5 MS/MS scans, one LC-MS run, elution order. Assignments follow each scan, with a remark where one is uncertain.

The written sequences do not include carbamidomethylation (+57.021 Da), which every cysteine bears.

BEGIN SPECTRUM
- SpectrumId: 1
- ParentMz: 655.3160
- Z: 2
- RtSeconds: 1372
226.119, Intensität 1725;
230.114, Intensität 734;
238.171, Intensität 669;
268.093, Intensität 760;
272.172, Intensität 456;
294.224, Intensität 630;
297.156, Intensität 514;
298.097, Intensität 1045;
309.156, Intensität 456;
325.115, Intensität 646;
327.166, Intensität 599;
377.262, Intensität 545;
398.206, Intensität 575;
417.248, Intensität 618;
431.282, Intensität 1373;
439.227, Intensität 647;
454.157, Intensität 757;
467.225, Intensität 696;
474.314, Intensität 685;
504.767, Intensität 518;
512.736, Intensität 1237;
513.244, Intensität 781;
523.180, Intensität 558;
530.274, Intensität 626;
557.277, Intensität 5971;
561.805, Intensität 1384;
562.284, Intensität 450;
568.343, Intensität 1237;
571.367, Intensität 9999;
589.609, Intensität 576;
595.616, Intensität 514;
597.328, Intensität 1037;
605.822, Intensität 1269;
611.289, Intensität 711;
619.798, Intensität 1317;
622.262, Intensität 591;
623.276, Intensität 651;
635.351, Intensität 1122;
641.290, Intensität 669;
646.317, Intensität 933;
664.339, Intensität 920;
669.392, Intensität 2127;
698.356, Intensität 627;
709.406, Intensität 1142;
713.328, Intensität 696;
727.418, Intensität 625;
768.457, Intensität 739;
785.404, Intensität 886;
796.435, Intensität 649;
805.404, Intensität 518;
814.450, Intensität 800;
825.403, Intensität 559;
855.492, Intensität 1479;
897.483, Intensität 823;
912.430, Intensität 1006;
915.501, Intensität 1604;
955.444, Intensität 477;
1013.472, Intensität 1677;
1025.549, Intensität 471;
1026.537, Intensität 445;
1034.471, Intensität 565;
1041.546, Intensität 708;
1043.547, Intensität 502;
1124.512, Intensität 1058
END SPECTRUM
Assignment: APQTSSS[Phospho]PPPVR[Label:13C(6)] [65%] / APQTSS[Phospho]SPPPVR[Label:13C(6)] [35%]
Matched peaks (first sequence): b3 at 297.16 | int PQT-H2O at 309.16 | int PQT at 327.17 | y3 at 377.26 | b4 at 398.21 | b5-H2O at 467.23 | y4 at 474.31 | y5 at 571.37 | y11-NH3^2 at 611.29 | y11^2 at 619.80 | b7-H3PO4 at 641.29 | p-H2O^2 at 646.32 | y7-H3PO4 at 727.42 | y8-H3PO4 at 814.45 | y7 at 825.40 | y8 at 912.43 | y9-H3PO4 at 915.50 | y9 at 1013.47 | y10-NH3 at 1124.51

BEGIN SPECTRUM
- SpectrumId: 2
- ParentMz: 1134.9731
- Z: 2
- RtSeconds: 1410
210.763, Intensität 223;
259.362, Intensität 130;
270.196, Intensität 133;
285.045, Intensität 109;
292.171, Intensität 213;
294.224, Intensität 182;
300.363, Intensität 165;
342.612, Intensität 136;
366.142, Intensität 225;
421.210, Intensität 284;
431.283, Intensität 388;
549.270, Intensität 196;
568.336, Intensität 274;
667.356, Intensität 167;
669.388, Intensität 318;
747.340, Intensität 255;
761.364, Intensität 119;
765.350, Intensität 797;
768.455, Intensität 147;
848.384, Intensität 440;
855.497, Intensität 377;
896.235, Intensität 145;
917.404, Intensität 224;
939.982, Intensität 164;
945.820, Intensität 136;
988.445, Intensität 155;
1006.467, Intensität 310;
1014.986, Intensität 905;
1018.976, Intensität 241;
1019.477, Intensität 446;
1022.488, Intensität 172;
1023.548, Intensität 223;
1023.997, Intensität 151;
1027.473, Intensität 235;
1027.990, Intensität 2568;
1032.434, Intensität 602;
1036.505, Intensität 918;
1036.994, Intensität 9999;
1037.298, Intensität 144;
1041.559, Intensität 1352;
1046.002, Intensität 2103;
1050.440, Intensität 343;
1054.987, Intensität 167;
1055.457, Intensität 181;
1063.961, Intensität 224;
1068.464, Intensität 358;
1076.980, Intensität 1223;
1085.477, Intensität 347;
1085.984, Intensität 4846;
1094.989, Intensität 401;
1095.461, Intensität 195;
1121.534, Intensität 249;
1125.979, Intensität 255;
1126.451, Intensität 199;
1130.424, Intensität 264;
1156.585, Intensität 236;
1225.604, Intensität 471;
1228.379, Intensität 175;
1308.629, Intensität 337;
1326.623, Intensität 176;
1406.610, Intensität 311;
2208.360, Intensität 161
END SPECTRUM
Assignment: R[Label:13C(6)]EEQTDT[Phospho]S[Phospho]DGESVTHHIR[Label:13C(6)] [98%]
Precursor error: +3.0 ppm; Bond coverage: 12 of 17
Matched peaks: b2 at 292.17 | y2 at 294.22 | b3 at 421.21 | y3 at 431.28 | b4 at 549.27 | y4 at 568.34 | y5 at 669.39 | b6-H2O at 747.34 | b6 at 765.35 | y6 at 768.46 | b7-H3PO4 at 848.38 | y7 at 855.50 | y9-H2O at 1023.55 | y9 at 1041.56 | p-H3PO4^2 at 1085.98 | p-H2O^2 at 1125.98 | p-NH3^2 at 1126.45 | b9-H3PO4 at 1130.42 | y10 at 1156.59 | y11-H3PO4 at 1225.60 | b9 at 1228.38 | y12-H3PO4 at 1406.61

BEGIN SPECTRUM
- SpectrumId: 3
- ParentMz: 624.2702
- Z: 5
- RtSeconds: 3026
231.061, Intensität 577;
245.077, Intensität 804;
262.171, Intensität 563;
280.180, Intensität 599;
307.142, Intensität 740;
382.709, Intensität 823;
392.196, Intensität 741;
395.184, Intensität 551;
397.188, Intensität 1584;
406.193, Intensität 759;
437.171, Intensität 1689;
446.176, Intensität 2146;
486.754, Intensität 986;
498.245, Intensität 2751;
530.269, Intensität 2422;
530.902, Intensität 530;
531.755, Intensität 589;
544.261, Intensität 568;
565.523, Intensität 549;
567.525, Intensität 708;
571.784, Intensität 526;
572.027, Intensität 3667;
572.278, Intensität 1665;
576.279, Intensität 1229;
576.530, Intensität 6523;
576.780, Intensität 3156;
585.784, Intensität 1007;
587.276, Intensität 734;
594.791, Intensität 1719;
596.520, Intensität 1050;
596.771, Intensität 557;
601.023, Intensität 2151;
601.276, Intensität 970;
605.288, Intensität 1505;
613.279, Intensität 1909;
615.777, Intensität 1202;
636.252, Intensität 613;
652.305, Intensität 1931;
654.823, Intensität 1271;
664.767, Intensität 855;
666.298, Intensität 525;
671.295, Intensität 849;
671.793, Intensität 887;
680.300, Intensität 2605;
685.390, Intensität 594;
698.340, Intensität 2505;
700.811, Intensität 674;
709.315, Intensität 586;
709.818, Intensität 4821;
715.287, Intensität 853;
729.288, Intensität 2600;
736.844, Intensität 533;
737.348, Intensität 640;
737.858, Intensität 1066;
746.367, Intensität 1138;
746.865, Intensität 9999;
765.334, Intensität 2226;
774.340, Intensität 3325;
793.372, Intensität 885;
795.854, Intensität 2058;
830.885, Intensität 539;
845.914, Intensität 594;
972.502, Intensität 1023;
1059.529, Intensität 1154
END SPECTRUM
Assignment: WAHDK[Label:2H(4)]FS[Phospho]GEEGEIEDDESGTENR[Label:13C(6)]EEK[Label:2H(4)] [90%]
Precursor error: +2.5 ppm; Bond coverage: 12 of 25
Matched peaks: y2-H2O at 262.17 | y2 at 280.18 | y3-NH3 at 392.20 | b3 at 395.18 | y8^2 at 486.75 | y9^2 at 530.27 | y10-H2O^2 at 585.78 | y10^2 at 594.79 | b11-H3PO4^2 at 615.78 | b10^2 at 636.25 | y11^2 at 652.31 | b11^2 at 664.77 | b12-H3PO4^2 at 680.30 | y5 at 685.39 | y12-H2O^2 at 700.81 | y12^2 at 709.82 | b12^2 at 729.29 | b13-H3PO4^2 at 736.84 | b13-H3PO4^2+i at 737.35 | y13-H2O^2 at 765.33 | y13^2 at 774.34 | y14^2 at 830.89 | y8 at 972.50 | y9 at 1059.53

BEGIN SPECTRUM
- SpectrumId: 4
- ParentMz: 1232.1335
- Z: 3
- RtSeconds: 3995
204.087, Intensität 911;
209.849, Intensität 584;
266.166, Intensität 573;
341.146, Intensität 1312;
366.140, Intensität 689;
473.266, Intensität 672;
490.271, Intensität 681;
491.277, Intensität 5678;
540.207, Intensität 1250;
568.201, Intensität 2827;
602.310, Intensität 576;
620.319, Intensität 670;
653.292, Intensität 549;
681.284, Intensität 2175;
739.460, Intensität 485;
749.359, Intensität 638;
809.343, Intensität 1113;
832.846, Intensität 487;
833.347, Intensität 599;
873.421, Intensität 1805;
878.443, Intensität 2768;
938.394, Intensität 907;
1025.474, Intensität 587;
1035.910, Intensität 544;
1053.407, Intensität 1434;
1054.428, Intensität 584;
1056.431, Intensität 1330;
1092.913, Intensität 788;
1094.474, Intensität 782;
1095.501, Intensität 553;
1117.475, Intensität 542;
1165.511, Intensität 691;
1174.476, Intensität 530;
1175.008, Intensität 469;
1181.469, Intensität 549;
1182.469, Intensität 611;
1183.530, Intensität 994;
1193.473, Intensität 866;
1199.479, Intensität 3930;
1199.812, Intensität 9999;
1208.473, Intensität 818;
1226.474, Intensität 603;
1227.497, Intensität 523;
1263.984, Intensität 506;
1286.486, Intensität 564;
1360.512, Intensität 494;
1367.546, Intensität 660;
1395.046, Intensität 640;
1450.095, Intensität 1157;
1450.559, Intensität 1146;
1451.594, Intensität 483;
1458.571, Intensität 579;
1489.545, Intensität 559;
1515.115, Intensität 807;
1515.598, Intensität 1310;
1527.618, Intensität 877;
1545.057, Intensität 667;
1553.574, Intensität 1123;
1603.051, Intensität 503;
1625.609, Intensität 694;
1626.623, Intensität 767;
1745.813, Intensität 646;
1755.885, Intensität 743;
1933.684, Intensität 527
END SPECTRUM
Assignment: DDEAHLQEDQGEEECFHDCS[Phospho]ASFEEEPGADK[Label:2H(4)] [70%] / DDEAHLQEDQGEEECFHDCSAS[Phospho]FEEEPGADK[Label:2H(4)] [25%]
Matched peaks (first sequence): y2 at 266.17 | b6^2 at 341.15 | y5-H2O at 473.27 | y5 at 491.28 | a5 at 540.21 | b5 at 568.20 | y6-H2O at 602.31 | y6 at 620.32 | a6 at 653.29 | b6 at 681.28 | y7 at 749.36 | b7 at 809.34 | y15-H3PO4^2 at 832.85 | y15-H3PO4^2+i at 833.35 | b8 at 938.39 | y9 at 1025.47 | b9 at 1053.41 | b18^2 at 1092.91 | b10 at 1181.47 | b10+i at 1182.47 | y11 at 1183.53 | p-H3PO4^3 at 1199.48 | p-H3PO4^3+i at 1199.81 | y21-H3PO4^2 at 1208.47 | b22-H3PO4^2 at 1286.49 | b12 at 1367.55 | y25-H3PO4^2 at 1458.57 | y26-H3PO4^2 at 1515.12 | y14-H3PO4 at 1527.62 | b26-H3PO4^2 at 1553.57 | b14 at 1625.61 | b14+i at 1626.62

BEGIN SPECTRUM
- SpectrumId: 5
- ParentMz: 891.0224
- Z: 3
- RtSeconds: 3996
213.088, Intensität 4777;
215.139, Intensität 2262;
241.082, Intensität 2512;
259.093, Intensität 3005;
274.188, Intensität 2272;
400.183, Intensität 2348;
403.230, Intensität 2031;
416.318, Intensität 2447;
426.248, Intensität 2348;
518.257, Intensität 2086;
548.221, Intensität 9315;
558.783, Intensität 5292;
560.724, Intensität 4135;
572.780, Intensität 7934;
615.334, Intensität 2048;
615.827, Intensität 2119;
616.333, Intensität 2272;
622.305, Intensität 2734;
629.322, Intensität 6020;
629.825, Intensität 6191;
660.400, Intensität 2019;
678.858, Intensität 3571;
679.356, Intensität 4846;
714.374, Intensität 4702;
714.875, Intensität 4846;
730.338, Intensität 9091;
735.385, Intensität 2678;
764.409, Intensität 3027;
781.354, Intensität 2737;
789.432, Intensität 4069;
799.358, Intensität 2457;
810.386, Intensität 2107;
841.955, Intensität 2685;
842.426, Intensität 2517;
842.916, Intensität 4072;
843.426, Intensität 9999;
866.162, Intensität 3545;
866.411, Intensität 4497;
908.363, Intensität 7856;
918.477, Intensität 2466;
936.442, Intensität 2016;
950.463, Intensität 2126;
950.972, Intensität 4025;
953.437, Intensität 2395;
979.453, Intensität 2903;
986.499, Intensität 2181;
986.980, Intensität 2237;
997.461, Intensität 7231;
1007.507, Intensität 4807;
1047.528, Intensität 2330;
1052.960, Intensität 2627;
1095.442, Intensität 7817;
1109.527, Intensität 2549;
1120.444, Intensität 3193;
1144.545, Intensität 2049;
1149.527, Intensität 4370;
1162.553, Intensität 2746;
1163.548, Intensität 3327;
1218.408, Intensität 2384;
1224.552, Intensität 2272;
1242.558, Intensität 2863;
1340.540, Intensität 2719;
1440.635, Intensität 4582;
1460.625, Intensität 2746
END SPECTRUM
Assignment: SRS[Phospho]LSNS[Phospho]NPDISGTPTS[Phospho]PDDEVR [30%] / SRSLS[Phospho]NS[Phospho]NPDISGTPTS[Phospho]PDDEVR [15%] / S[Phospho]RSLSNS[Phospho]NPDISGTPTS[Phospho]PDDEVR [15%] / SRS[Phospho]LS[Phospho]NSNPDISGTPTS[Phospho]PDDEVR [15%] / something else [25%]
Matched peaks (first sequence): y2 at 274.19 | y7-H3PO4^2 at 400.18 | y3 at 403.23 | b4-H3PO4 at 426.25 | y4 at 518.26 | y9^2 at 548.22 | b10-H3PO4^2 at 560.72 | y6 at 730.34 | y7-H3PO4 at 799.36 | b8-H3PO4 at 908.36 | y9-H3PO4 at 997.46 | y9 at 1095.44 | b10-H3PO4 at 1120.44 | y12-H3PO4 at 1242.56 | y12 at 1340.54

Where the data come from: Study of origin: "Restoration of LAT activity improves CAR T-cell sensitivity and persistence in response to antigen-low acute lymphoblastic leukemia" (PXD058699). Species: Homo sapiens. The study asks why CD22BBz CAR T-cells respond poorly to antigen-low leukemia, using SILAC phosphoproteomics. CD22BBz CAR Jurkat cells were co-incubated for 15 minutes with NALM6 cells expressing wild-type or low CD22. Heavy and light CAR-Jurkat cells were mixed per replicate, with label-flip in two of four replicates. Experimental condition: strain: Jurkat (CD22BBz CAR clone) co-incubated with NALM6; material: cells; time: 15 min co-incubation; extract: phosphopeptides (TiO2 and Fe-NTA enrichment); fraction: high pH fraction 6. The protein sample was treated with trypsin for digestion. Instrument = Q Exactive HF-X; fragmentation = HCD.